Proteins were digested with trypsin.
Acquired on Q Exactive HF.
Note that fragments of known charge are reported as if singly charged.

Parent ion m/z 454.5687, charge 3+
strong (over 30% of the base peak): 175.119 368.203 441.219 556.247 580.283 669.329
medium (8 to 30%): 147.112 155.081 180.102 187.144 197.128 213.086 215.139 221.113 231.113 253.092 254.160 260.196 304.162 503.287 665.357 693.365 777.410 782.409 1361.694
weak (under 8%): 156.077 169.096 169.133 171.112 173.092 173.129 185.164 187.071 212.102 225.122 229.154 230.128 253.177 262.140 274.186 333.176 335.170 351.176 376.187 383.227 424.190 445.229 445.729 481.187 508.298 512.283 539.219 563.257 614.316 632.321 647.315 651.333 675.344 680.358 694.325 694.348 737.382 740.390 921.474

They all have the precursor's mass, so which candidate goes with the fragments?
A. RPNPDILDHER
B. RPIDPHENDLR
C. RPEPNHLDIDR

A, i.e. RPNPDILDHER. b and y ion matches: 13 for A, 2 for B and 2 for C.

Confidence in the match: 0.99
Matched peaks:
m/z 580.283: b5
m/z 441.219: y3
m/z 556.247: y4
m/z 368.203: b3
m/z 175.119: y1
m/z 669.329: y5
m/z 693.365: b6
m/z 254.160: b2
m/z 782.409: y6
m/z 253.092: internal DH
m/z 213.086: internal PD
m/z 304.162: y2
m/z 1361.694: precursor
m/z 221.113: y3^2
m/z 351.176: b3-NH3
m/z 563.257: b5-NH3
m/z 335.170: y5^2
m/z 424.190: y3-NH3
m/z 921.474: b8
m/z 212.102: internal PN
m/z 539.219: y4-NH3